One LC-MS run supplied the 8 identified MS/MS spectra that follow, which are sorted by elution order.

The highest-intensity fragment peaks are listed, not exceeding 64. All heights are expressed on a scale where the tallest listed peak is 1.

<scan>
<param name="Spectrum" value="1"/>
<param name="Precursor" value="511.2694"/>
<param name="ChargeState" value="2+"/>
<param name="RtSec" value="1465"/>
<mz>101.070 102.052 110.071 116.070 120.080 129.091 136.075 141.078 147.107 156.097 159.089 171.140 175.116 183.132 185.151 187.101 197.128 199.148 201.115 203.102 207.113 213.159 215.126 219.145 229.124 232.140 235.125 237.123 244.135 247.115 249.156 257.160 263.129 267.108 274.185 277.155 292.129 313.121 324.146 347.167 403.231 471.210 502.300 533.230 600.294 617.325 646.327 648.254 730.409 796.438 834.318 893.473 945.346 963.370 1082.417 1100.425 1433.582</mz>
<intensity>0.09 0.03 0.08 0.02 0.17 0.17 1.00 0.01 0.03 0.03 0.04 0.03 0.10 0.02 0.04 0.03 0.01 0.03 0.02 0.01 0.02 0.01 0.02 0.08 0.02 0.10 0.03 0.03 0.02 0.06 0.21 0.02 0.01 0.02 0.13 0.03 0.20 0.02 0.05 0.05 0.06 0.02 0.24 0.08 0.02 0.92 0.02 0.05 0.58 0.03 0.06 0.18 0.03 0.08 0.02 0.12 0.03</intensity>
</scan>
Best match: GAYIDVEVR
P(correct): 0.99
Intensity explained: 63%; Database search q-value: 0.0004; Peptide ends: one end was not made by the enzyme; Order taken from the database: G1-A2
Annotation:
101.070	a2
136.075	Imm-Y
175.116	y1
257.160	y2-NH3
274.185	y2
277.155	int. YI
292.129	b3
403.231	y3
502.300	y4
600.294	y5-NH3
617.325	y5
730.409	y6
893.473	y7

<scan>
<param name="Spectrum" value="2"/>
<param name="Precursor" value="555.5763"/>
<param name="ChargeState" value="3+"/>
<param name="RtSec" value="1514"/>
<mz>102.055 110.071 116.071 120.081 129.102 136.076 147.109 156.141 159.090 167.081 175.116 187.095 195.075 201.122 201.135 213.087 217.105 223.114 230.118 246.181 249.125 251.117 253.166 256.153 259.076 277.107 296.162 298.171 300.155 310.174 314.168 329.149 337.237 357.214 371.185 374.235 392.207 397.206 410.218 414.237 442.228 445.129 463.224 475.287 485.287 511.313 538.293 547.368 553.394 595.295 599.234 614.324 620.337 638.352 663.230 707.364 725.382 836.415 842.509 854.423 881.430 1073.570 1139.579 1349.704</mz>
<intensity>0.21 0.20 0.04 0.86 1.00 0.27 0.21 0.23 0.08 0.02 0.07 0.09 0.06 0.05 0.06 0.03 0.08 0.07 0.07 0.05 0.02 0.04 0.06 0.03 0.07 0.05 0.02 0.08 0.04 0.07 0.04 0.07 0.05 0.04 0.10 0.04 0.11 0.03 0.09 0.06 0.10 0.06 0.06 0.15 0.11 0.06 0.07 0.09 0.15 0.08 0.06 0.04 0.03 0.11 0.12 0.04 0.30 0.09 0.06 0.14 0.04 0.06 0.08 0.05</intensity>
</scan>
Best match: EM[+15.9949]GEEAFESYTQVK selected as M+1
P(correct): 0.99
Intensity explained: 51%; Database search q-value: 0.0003; Order taken from the database: E1-A6, V13-K14
Annotation:
102.055	a1
120.081	Imm-F
129.102	y1-H2O
136.076	Imm-Y
213.087	b2-CH4SO
246.181	y2
259.076	b2-H2O
357.214	y3-NH3
374.235	y3
475.287	y4
599.234	b6-CH4SO
620.337	y5-H2O
638.352	y5
663.230	b6
707.364	y6-H2O
725.382	y6
836.415	y7-H2O
854.423	y7

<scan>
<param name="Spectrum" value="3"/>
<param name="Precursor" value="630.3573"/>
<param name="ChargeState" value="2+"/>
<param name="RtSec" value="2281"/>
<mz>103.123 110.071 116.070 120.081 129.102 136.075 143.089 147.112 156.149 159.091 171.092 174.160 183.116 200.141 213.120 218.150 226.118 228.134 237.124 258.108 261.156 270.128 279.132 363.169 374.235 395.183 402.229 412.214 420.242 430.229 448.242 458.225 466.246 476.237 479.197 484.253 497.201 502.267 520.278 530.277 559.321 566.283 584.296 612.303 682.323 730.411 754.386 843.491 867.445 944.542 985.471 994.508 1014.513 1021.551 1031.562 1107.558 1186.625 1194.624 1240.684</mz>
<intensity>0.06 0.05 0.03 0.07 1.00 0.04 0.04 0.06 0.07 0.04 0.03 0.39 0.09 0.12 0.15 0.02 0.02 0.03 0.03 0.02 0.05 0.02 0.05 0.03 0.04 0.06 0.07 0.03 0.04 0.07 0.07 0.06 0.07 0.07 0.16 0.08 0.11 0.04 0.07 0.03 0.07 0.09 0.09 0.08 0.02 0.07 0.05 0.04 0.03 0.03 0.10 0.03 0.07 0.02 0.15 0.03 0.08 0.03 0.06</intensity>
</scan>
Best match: QVSTLNELLNK selected as M+1
P(correct): 0.90
Intensity explained: 35%; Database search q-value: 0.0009; Order taken from the database: Q1-V2, N6-L8
Annotation:
129.102	y1-H2O
147.112	y1
200.141	a2
228.134	b2
261.156	y2
374.235	y3
730.411	y6
754.386	b7-H2O
843.491	y7
867.445	b8-H2O
944.542	y8
1031.562	y9

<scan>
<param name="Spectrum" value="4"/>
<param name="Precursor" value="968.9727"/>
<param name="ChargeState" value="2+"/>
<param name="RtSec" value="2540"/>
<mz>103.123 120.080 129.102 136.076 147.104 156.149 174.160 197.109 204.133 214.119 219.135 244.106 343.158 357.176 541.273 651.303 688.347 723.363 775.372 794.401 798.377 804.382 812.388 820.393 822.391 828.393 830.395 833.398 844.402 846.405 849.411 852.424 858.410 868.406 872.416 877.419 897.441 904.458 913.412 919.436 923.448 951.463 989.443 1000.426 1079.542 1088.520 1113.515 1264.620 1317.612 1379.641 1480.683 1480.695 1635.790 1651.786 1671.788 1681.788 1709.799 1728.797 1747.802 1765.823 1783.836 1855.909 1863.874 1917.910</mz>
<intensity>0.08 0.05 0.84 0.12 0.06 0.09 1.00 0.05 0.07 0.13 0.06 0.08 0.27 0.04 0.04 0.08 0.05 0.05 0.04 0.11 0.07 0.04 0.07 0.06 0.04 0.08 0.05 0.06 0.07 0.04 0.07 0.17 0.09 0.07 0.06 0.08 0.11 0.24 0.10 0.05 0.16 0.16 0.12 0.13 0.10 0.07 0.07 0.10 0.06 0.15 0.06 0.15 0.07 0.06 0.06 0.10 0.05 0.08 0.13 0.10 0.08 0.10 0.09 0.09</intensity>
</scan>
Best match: VNEITN[+0.9840]GQGVEAAFDSVGK selected as M+1
P(correct): 0.90
Intensity explained: 30%; Order taken from the database: V1-N2, G7-Q8, G9-V10, A13-V17, G18-K19
Annotation:
120.080	Imm-F
129.102	y1-H2O
204.133	y2
214.119	b2
343.158	b3
723.363	y7
794.401	y8
923.448	y9
1079.542	y11
1264.620	y13
1379.641	y14
1480.695	y15

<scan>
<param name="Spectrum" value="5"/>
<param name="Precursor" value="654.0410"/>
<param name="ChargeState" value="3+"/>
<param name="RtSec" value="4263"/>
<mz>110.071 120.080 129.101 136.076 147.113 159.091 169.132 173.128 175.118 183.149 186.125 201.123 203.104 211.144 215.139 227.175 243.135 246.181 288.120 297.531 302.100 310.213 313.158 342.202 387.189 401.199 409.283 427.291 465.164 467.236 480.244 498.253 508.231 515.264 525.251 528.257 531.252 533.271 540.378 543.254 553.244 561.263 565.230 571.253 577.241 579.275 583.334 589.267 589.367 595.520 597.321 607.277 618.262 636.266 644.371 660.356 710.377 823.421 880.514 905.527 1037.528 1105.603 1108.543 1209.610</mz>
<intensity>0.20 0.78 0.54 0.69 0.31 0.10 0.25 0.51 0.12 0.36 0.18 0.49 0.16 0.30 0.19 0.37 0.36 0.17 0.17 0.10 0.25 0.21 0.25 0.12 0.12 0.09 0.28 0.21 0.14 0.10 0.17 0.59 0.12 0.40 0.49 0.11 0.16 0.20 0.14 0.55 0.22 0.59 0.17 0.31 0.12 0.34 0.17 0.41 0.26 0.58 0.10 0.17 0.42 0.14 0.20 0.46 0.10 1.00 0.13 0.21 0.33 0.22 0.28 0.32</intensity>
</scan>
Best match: IITVIPLTADVYADDIVK selected as M+1
P(correct): 0.99
Intensity explained: 37%; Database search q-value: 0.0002; Order taken from the database: T3-V4, P6-L7, D10-V11, A13-I16
Annotation:
129.101	y1-H2O
136.076	Imm-Y
147.113	y1
227.175	b2
246.181	y2
288.120	int. TAD
302.100	int. ADD
310.213	b3-H2O
387.189	int. TADV
409.283	b4-H2O
427.291	b4
465.164	int. YADD
498.253	int. PLTAD
540.378	b5
597.321	int. PLTADV
660.356	y6
710.377	y13^2
823.421	y7
1037.528	y9
1108.543	y10
1209.610	y11

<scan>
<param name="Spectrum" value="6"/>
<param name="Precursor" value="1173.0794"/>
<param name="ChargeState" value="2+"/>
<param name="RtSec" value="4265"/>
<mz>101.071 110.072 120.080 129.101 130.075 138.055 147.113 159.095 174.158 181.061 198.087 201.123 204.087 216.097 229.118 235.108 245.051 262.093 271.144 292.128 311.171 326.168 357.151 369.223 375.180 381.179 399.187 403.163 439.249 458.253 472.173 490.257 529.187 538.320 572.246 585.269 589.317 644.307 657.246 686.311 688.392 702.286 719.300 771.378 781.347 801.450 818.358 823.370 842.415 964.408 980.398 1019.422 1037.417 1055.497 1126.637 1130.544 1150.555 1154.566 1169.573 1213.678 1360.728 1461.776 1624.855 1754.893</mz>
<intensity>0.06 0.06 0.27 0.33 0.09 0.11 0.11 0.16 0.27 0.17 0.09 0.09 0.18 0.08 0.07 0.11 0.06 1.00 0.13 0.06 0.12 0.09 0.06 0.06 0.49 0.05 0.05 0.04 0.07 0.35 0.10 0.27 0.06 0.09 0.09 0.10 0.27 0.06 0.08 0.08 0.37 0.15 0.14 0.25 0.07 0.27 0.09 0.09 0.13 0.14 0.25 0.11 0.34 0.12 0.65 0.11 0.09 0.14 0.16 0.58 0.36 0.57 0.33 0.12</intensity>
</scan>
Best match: NM[+15.9949]LNTEYTFSPEVIVVDLDK selected as M+2
P(correct): 0.90
Intensity explained: 41%; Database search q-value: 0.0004; Order taken from the database: N1-E6, P11-I14, D17-D19
Annotation:
120.080	Imm-F
129.101	y1-H2O
147.113	y1
198.087	b2-CH4SO
311.171	b3-CH4SO
326.168	int. PEV
490.257	y4
572.246	b5-H2O
589.317	y5
688.392	y6
702.286	b6-NH3
719.300	b6
1126.637	y10
1213.678	y11
1360.728	y12
1461.776	y13
1624.855	y14

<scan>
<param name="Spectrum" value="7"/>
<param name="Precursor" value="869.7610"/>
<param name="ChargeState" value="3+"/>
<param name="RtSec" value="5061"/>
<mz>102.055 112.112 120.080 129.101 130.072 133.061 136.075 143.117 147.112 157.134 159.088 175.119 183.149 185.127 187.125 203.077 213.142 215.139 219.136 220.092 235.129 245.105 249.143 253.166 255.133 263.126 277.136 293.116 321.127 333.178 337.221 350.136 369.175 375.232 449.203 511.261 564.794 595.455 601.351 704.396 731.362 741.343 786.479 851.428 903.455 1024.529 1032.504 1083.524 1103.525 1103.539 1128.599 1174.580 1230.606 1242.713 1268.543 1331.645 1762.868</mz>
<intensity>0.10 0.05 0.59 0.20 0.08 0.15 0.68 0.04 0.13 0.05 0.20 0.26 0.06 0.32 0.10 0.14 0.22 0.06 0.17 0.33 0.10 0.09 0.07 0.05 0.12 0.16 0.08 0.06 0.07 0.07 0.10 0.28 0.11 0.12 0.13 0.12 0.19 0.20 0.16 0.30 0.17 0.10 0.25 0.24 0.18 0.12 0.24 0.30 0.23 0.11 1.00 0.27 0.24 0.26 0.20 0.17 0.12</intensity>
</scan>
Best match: LRLEEFDEAATTFDTYLTDLSR selected as M+1
P(correct): 0.90
Intensity explained: 34%; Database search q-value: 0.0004; Order taken from the database: L1-D7, D14-Y16, L17-D19, L20-S21
Annotation:
102.055	Imm-E
120.080	Imm-F
136.075	Imm-Y
175.119	y1
253.166	b2-NH3
375.232	y3
704.396	y6
903.455	b7
1032.504	b8
1083.524	y9
1103.539	b9
1174.580	b10
1230.606	y10
1331.645	y11

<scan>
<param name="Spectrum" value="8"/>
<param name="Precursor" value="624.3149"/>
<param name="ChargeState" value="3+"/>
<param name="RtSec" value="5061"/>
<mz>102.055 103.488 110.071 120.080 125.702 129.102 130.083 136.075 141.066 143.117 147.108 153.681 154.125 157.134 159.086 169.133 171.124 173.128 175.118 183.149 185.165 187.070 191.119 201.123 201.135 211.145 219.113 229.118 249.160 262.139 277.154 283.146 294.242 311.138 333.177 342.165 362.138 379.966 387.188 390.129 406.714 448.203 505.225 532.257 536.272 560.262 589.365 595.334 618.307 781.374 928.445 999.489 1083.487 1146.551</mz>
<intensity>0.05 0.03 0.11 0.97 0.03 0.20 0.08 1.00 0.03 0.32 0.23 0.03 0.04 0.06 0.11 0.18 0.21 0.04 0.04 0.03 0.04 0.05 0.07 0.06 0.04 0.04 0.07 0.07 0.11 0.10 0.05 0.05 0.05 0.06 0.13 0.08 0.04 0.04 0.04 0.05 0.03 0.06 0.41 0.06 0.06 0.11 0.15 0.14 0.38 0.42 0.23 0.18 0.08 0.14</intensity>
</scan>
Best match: GLLDEPVFAFYLGDADK selected as M+1
P(correct): 0.99
Intensity explained: 69%; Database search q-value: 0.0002; Order taken from the database: G1-V7, D16-K17
Annotation:
102.055	Imm-E
120.080	Imm-F
129.102	y1-H2O
136.075	Imm-Y
143.117	a2
187.070	int. DA
191.119	int. FA-CO
201.123	int. LD-CO
219.113	int. FA
229.118	int. LD
249.160	int. YL-CO
262.139	y2
277.154	int. YL
283.146	int. FY-CO
311.138	int. FY
333.177	y3
448.203	y4
505.225	y5
618.307	y6
781.374	y7
928.445	y8
999.489	y9
1146.551	y10

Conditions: Digest: trypsin.